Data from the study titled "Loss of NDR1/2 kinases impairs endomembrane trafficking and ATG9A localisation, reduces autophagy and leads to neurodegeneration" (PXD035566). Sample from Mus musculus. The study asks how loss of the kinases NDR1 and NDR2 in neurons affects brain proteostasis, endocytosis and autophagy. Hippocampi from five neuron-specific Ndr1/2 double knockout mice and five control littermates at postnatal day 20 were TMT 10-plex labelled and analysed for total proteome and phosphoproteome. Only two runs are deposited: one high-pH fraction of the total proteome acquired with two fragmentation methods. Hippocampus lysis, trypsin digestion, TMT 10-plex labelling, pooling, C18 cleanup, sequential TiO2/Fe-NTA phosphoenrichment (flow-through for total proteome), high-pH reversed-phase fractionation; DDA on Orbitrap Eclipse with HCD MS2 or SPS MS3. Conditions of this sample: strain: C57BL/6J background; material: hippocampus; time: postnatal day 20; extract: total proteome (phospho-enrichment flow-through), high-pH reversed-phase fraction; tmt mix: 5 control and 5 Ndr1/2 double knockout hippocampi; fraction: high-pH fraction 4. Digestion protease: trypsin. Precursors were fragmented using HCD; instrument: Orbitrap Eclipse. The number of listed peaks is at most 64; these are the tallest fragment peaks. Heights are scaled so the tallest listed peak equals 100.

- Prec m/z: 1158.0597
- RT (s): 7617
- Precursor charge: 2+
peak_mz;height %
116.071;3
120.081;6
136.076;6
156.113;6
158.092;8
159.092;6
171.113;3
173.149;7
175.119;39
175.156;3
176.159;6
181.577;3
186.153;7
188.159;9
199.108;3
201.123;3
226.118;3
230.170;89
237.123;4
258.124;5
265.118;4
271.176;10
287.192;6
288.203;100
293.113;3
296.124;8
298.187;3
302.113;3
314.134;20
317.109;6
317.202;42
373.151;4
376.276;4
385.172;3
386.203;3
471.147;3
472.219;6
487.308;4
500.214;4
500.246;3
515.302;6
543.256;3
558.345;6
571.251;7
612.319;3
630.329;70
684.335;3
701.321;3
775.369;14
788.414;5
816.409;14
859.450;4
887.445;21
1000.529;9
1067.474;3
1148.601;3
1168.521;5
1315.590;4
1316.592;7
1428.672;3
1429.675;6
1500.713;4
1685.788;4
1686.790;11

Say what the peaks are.
y(1) = 175.12, y(2) = 288.20, y(7) = 775.37, y(9) = 1067.47, y(10) = 1168.52, y(11) = 1315.59, y(12) = 1428.67, y(14) = 1685.79, b(1) = 317.20, b(3) = 515.30, b(4) = 630.33, b(5) = 816.41, b(6) = 887.45, b(7) = 1000.53, y(1)-NH3 = 158.09, y(2)-NH3 = 271.18, y(3)-NH3 = 386.20, y(4)-NH3 = 500.25, y(6)-NH3 = 701.32, b(4)-H2O = 612.32, a(3) = 487.31, a(5) = 788.41, a(6) = 859.45, int(PT-CO) = 171.11, int(PT) = 199.11, int(TY-CO) = 237.12, int(WA) = 258.12, int(TY) = 265.12, int(YE) = 293.11, int(PTD-H2O) = 296.12, int(DW) = 302.11, int(PTD) = 314.13, int(SND) = 317.11, int(DWA) = 373.15, int(PTDW) = 500.21, int(PTDWA) = 571.25, int(PTDWAL) = 684.34, imm F = 120.08, imm Y = 136.08, imm W = 159.09, tag ion = 230.17, y(11) M+1 = 1316.59

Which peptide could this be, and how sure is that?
{"(+229.16)-SPTDWALFTYEGNSNDIR": 0.99}

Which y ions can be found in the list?
y1, y2, y7, y9, y10, y11, y12 and y14.